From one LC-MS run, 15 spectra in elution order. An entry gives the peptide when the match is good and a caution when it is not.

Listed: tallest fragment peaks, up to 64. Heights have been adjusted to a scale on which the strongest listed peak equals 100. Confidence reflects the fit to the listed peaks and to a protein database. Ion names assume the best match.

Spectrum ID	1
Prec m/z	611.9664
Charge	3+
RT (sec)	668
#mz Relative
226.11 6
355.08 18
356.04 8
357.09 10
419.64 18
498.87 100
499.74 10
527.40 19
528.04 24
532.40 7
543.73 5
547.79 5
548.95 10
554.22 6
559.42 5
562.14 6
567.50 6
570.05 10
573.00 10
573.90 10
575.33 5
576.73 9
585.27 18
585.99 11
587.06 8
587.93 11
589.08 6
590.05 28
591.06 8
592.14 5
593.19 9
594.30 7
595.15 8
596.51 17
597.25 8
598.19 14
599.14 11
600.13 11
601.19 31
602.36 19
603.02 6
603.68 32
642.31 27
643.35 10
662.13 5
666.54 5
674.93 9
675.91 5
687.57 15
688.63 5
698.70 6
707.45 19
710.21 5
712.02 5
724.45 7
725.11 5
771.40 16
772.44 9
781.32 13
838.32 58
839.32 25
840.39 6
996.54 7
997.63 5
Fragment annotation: 419.64 b7++, 498.87 y8++, 532.40 b9++, 587.93 b10-H2O++, 597.25 b10++, 642.31 y5, 643.35 y5 13C, 771.40 y6, 772.44 y6 13C, 838.32 b7, 839.32 b7 13C, 996.54 y8, 997.63 y8 13C
Leading candidate: (+57.02)-RGEEGHDPKEPEQLR (unlikely, 10%); else RGEEGHD(+57.02)PKEPEQLR (unlikely, 10%); else RGEEGH(+57.02)DPKEPEQLR (unlikely, 5%)

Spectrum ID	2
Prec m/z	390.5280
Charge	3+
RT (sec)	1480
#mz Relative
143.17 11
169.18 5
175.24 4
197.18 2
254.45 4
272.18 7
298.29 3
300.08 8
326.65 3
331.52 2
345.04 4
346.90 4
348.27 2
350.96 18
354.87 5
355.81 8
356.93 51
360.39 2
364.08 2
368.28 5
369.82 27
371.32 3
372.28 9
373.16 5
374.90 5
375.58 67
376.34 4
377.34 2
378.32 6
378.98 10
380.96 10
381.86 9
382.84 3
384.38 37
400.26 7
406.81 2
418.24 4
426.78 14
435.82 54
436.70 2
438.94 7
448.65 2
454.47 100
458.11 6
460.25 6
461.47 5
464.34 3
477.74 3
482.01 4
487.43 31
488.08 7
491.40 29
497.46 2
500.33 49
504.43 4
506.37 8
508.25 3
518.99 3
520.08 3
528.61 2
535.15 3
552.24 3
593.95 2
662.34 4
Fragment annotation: 143.17 a1, 175.24 y1, 272.18 a2, 300.08 b2, 371.32 b3, 426.78 y7-H2O++, 435.82 y7++, 460.25 y3, 491.40 y8-H2O++, 500.33 y8++, 508.25 b4, 662.34 y5
Leading candidate: (+57.02)-LEAHSDWVR (possible, 55%); else LE(+57.02)AHSDWVR (unlikely, 5%); else IGEAHQDFPR (unlikely, 5%)

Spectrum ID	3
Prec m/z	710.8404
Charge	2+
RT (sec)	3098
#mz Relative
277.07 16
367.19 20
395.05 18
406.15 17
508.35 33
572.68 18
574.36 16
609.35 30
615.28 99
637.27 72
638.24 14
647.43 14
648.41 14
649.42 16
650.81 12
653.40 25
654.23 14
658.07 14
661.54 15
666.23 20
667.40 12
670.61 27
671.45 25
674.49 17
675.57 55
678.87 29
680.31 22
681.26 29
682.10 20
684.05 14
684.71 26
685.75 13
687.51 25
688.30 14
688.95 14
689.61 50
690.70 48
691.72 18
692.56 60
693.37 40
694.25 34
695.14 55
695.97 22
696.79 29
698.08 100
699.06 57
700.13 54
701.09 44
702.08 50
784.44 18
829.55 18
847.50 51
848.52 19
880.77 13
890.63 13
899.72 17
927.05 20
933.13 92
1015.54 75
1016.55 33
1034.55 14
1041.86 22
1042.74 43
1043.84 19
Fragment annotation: 277.07 b2, 406.15 b3, 508.35 y9++, 574.36 b5, 637.27 y5, 638.24 y5 13C, 653.40 b6-H2O, 654.23 b6-H2O 13C, 702.08 precursor-H2O++, 784.44 b7, 847.50 y7, 848.52 y7 13C, 1015.54 y9, 1016.55 y9 13C
Leading candidate: FEEPAPLPYDSR (likely, 70%)

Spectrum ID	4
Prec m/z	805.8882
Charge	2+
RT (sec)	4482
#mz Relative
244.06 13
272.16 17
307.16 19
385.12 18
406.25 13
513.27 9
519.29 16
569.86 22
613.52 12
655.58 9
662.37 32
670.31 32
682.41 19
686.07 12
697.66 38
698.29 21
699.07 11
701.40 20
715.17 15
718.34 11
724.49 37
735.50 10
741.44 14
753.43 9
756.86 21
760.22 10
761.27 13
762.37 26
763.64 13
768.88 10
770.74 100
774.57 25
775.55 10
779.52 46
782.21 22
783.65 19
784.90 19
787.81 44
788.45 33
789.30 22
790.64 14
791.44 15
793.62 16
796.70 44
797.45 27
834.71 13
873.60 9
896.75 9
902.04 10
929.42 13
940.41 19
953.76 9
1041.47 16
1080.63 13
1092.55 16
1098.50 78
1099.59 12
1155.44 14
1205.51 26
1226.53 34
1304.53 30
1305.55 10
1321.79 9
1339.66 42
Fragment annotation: 244.06 a2, 272.16 b2, 307.16 y2, 385.12 b3, 406.25 y3, 513.27 b4, 519.29 y4, 670.31 y11++, 682.41 y5, 796.70 precursor-H2O++, 929.42 b8, 940.41 y7, 1041.47 y8, 1092.55 b9, 1098.50 y9, 1099.59 y9 13C, 1205.51 b10, 1226.53 y10, 1304.53 b11, 1305.55 b11 13C, 1339.66 y11
Leading candidate: (+57.02)-DVLQGTEEYLVC(+57.02)K (likely, 65%); else D(+57.02)VLQGTEEYLVC(+57.02)K (unlikely, 10%)

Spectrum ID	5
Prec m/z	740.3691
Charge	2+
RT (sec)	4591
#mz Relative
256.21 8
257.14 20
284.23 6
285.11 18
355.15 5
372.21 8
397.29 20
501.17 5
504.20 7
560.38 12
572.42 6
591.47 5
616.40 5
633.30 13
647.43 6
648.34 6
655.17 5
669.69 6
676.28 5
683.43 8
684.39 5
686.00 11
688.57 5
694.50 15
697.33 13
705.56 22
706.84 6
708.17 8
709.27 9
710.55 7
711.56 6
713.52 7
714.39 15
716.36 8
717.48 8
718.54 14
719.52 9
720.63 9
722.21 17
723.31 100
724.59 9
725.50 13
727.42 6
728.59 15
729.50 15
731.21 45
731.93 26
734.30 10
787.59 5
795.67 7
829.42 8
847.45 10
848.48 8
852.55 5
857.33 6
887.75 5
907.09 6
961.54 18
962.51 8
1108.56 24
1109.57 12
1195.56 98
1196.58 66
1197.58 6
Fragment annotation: 257.14 a2, 285.11 b2, 355.15 b3-NH3, 501.17 b4-H2O, 504.20 y4, 633.30 b5 or y5, 716.36 y6-H2O, 731.21 precursor-H2O++, 734.30 y6, 847.45 y7 or b7, 961.54 y8, 962.51 y8 13C, 1108.56 y9, 1109.57 y9 13C, 1195.56 y10, 1196.58 y10 13C
Leading candidate: (+57.02)-NLSFNITEDELK (likely, 65%)

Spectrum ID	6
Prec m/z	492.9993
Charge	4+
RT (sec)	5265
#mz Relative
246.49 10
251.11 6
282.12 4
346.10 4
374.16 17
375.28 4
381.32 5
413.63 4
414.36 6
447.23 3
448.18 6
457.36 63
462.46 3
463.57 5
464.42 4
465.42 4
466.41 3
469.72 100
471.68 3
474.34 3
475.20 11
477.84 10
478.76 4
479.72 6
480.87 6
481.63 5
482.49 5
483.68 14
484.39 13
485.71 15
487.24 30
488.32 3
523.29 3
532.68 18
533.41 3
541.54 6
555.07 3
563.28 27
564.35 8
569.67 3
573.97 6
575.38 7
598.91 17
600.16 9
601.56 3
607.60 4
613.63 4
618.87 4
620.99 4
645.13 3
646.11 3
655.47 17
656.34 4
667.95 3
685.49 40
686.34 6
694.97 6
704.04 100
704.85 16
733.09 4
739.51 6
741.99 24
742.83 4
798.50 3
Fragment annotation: 246.49 b4++, 251.11 b2, 374.16 y3, 375.28 y3 13C, 475.20 b4-NH3, 487.24 y4, 488.32 y4 13C, 563.28 b5, 564.35 b5 13C, 598.91 y10++, 655.47 y11++, 685.49 b12++, 704.04 y12++, 741.99 b13++
Leading candidate: HLLQAPLDDAQEILQAR and a calcium ion in place of two protons (+37.947 Da), position not fixed by the fragments (probable, 90%)

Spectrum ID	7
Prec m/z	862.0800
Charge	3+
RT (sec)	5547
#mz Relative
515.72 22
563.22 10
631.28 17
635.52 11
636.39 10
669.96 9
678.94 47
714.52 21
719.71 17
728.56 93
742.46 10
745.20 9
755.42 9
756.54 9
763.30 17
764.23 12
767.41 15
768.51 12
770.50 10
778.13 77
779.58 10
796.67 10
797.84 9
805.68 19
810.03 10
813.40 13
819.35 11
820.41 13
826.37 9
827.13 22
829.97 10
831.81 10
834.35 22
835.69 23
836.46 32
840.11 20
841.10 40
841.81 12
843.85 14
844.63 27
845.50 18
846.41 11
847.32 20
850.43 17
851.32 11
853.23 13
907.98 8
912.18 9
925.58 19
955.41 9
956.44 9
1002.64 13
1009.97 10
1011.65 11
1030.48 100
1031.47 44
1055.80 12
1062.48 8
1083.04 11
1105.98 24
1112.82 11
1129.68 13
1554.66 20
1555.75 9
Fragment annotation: -
Leading candidate: none found

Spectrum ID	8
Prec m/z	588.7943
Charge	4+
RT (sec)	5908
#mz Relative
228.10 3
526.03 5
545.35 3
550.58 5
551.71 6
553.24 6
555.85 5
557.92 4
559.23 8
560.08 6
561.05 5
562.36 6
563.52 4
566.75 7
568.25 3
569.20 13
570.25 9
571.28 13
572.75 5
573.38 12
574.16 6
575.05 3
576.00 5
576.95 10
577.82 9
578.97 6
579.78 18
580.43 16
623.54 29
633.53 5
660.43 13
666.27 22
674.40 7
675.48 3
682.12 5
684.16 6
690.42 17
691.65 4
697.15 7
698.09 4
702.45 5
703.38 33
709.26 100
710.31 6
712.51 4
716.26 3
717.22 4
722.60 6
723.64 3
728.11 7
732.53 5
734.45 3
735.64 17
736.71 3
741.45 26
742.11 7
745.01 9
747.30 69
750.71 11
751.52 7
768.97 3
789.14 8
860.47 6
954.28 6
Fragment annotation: 555.85 y9++, 559.23 y5, 674.40 y6, 675.48 y6 13C, 690.42 b11++, 747.30 b12++, 860.47 y7
Leading candidate: (+57.02)-LNEQYEHASIHLWDLLEGK (unlikely, 25%); else LNEQYEH(+57.02)ASIHLWDLLEGK (unlikely, 25%); else LNEQYE(+57.02)HASIHLWDLLEGK (unlikely, 10%); else LNE(+57.02)QYEHASIHLWDLLEGK (unlikely, 10%)

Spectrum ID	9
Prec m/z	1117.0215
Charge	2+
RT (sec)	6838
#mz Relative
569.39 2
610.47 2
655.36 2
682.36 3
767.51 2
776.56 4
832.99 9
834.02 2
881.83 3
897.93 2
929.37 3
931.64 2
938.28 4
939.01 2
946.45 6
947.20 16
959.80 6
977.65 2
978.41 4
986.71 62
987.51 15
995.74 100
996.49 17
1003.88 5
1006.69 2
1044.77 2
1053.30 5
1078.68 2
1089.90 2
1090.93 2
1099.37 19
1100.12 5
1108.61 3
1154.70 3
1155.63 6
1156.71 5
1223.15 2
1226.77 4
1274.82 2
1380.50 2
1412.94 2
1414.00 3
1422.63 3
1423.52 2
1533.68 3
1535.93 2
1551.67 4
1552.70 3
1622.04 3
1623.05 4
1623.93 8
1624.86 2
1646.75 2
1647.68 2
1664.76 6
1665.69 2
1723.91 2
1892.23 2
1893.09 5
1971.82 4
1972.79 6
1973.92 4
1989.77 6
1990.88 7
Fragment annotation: 569.39 y5, 682.36 y6, 977.65 y9-H2O, 978.41 b8-H2O, 995.74 y9, 1422.63 b12, 1423.52 b12 13C, 1533.68 b13-H2O, 1551.67 b13, 1552.70 b13 13C, 1646.75 b14-H2O, 1664.76 b14, 1665.69 b14 13C, 1971.82 b17-H2O, 1972.79 b17-NH3, 1973.92 b17-NH3 13C, 1989.77 b17, 1990.88 b17 13C
Leading candidate: EYFGQFGEIEAIELPIDPK with a calcium ion in place of two protons (+37.947 Da); the site is not settled (possible, 40%)

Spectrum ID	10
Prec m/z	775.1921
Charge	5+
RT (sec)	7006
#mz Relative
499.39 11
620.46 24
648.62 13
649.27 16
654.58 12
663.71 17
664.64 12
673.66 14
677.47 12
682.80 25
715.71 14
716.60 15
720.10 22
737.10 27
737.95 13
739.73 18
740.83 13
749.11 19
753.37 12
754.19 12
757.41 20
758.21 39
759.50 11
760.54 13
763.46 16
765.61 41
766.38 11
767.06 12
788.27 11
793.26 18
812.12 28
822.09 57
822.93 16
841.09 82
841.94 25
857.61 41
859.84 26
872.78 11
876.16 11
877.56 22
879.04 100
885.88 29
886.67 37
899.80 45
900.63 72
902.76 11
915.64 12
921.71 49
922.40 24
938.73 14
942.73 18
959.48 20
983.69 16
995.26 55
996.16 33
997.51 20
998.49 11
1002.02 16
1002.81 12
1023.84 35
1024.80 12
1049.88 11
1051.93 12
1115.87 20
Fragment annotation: 499.39 b9++, 765.61 y12++, 822.09 y13++, 841.09 y21+++, 921.71 y23+++, 938.73 b17++, 995.26 b18++, 997.51 b9, 998.49 b9 13C
Leading candidate: DYIHINIGALELSANHNILQIVDVC(+57.02)H(+57.02)DVEKDEK (unlikely, 15%); else DYIHINIGALELSANHNILQIVDVC(+57.02)HD(+57.02)VEKDEK (unlikely, 5%); else DYIHINIGALELSANHNILQIVD(+57.02)VC(+57.02)HDVEKDEK (unlikely, 5%)

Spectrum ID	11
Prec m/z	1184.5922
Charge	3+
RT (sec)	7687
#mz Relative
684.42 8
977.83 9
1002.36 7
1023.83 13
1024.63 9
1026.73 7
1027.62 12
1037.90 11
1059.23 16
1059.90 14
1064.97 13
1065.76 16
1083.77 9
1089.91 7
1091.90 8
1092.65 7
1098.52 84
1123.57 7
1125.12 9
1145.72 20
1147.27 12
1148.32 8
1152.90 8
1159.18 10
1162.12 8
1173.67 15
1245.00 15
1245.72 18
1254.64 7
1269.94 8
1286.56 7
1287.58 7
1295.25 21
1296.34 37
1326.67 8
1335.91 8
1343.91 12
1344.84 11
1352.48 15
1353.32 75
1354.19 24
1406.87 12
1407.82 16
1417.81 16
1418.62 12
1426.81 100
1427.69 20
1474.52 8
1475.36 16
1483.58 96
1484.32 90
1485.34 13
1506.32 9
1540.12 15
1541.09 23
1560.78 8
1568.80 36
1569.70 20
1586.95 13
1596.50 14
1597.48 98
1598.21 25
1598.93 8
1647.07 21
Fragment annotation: 684.42 b7-NH3, 1023.83 y18++, 1026.73 y10, 1059.23 y19++, 1064.97 y29+++, 1123.57 y20++, 1173.67 y11, 1245.00 y22++, 1254.64 b22-H2O++, 1286.56 y23-H2O++, 1483.58 y26++, 1540.12 y27++
Leading candidate: LFVGGLNFNTDEQALEDH(+57.02)FSSFGPISEVVVVK (unlikely, 15%); else LFVGGLNFNTDEQALE(+57.02)DHFSSFGPISEVVVVK (unlikely, 5%); else LFVGGLNFNTDEQALED(+57.02)HFSSFGPISEVVVVK (unlikely, 5%); else LFVGGLNFNTDEQALEDHFSSFGPISE(+57.02)VVVVK (unlikely, 5%)

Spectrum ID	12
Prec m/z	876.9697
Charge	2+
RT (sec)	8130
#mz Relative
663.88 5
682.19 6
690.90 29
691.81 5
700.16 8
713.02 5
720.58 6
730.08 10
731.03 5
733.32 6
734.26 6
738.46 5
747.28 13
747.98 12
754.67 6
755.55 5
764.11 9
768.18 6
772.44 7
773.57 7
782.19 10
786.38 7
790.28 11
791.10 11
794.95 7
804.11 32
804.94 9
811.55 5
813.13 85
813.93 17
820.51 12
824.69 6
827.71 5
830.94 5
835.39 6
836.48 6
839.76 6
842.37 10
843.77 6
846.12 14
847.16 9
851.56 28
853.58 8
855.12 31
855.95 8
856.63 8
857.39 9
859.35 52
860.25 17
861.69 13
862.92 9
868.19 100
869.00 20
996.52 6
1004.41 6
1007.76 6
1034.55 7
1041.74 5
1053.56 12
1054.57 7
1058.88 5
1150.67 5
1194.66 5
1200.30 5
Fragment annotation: 764.11 y14++, 820.51 y15++, 868.19 precursor-H2O++, 1053.56 y9, 1054.57 y9 13C, 1150.67 y10-H2O, 1194.66 b11
Leading candidate: ILSISADIETIGEILK, carrying a calcium ion in place of two protons (+37.947 Da) at an undetermined site (probable, 90%)

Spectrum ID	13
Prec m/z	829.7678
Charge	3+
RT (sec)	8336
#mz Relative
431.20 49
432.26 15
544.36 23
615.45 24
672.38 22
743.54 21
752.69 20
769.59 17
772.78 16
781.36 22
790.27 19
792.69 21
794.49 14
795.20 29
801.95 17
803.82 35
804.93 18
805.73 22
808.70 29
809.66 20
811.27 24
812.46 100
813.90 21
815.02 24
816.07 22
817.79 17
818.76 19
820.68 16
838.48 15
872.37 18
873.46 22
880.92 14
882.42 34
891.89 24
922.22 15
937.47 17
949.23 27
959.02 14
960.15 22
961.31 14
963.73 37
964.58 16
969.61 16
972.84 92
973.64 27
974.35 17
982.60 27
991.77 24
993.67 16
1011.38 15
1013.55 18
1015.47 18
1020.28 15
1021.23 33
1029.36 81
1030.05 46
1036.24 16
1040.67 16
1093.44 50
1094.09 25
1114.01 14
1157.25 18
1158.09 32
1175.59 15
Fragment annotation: 431.20 y3, 432.26 y3 13C, 544.36 y4, 615.45 y5, 743.54 y6, 769.59 b7, 803.82 y14++, 808.70 b15++, 872.37 y7, 882.42 b8, 963.73 b18-H2O++, 969.61 b9, 972.84 b18++, 1029.36 b19++, 1040.67 b10, 1093.44 b20++, 1157.25 b21++
Leading candidate: (+57.02)-KAEALAQISAAFEDLEQALQQR (unlikely, 35%); else KAE(+57.02)ALAQISAAFEDLEQALQQR (unlikely, 15%)

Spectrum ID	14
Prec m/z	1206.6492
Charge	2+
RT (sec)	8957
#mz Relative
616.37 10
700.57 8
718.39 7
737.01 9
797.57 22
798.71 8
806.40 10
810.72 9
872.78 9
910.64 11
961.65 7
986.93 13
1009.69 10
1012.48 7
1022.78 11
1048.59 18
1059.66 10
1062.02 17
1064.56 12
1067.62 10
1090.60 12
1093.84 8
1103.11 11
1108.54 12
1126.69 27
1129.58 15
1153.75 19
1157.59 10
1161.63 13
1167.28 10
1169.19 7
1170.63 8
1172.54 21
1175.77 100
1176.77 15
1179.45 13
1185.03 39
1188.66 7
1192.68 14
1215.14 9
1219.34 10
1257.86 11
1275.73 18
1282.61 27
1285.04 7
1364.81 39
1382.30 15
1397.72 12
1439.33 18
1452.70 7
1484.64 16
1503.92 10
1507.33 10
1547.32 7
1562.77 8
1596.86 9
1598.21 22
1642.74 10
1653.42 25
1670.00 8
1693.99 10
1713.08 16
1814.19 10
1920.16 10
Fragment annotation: -
Leading candidate: unidentified

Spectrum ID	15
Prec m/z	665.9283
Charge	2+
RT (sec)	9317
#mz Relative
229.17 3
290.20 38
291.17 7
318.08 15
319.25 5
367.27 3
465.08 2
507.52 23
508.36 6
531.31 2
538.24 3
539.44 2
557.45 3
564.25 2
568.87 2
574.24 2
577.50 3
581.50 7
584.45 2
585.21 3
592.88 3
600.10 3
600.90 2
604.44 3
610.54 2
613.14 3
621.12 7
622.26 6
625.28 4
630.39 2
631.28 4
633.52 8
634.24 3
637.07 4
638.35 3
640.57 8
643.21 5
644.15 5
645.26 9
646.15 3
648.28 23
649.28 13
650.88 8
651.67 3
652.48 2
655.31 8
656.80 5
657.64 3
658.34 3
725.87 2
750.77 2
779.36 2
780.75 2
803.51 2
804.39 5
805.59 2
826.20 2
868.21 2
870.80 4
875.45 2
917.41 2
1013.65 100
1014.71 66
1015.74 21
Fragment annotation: -
Leading candidate: no peptide assigned

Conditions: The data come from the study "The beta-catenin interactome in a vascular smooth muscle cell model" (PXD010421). Sample origin: Rattus norvegicus. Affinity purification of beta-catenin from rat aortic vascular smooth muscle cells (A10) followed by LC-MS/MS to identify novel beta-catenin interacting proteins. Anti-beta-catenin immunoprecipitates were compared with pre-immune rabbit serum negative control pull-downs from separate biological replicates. Sample conditions: strain: A10 (ATCC CRL-1476); material: aortic vascular smooth muscle cells; medium: high glucose DMEM with 10% fetal bovine serum; treatment: rabbit serum control pull-down; extract: immunoprecipitate eluate. Proteins were subjected to digestion with trypsin. Peptides were fragmented with CID and the spectra were recorded on LTQ Orbitrap Elite. Fragment masses are of low resolution, good to about 0.5 m/z.